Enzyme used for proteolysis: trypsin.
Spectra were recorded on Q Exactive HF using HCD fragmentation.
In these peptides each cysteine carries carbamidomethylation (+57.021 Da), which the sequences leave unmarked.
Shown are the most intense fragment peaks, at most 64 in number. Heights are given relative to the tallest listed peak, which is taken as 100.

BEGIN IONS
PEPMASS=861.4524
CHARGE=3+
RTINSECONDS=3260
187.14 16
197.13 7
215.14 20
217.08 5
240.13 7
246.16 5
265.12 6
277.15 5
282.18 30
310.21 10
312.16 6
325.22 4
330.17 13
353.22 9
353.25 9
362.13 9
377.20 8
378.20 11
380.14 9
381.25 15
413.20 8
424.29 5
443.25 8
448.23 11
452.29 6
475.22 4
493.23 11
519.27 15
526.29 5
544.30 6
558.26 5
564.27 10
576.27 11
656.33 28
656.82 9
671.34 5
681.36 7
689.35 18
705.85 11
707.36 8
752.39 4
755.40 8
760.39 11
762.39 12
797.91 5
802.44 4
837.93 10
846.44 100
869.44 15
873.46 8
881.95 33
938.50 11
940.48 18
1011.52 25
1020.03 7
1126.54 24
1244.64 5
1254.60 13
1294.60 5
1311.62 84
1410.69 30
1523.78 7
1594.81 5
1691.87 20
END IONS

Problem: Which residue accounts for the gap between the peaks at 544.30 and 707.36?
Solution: Gap: 163.06 | Match: tyrosine (Y) | Residue mass: 163.06

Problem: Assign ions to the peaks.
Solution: a2 at 187.14, b2-18 at 197.13, b2 at 215.14, internal DT at 217.08, internal APA at 240.13, y2 at 246.16, internal TY at 265.12, internal YL at 277.15, internal LAP at 282.18, b3-18 at 310.21, internal TID-18 at 312.16, internal TID at 330.17, internal LAPA at 353.22, internal DTY-18 at 362.13, y3 at 377.20, y7(2+) at 378.20, internal DTY at 380.14, internal PALV at 381.25, b4 at 443.25, y4 at 448.23, internal IDTY at 493.23, y5 at 519.27, b5-18 at 526.29, b5 at 544.30, y6 at 656.33, b6-18 at 689.35, y14(2+) at 705.85, b6 at 707.36, y7 at 755.40, y15(2+) at 762.39, y16(2+) at 797.91, b7-18 at 802.44, y17-17(2+) at 837.93, y17(2+) at 846.44, y8 at 869.44, y18(2+) at 881.95, y19(2+) at 938.50, y9 at 940.48, y10 at 1011.52, y20(2+) at 1020.03, y11 at 1126.54, y12 at 1254.60, y13-17 at 1294.60, y13 at 1311.62, y14 at 1410.69, y15 at 1523.78, y16 at 1594.81, y17 at 1691.87

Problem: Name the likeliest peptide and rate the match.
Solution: LTIDTYLAPALVGQDAANVHAAMAR - 99%

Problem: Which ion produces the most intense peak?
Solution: m/z 846.44 = y17(2+); the last 17 residues (PALVGQDAANVHAAMAR), charge 2+.

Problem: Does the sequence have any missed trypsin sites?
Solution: No missed cleavages.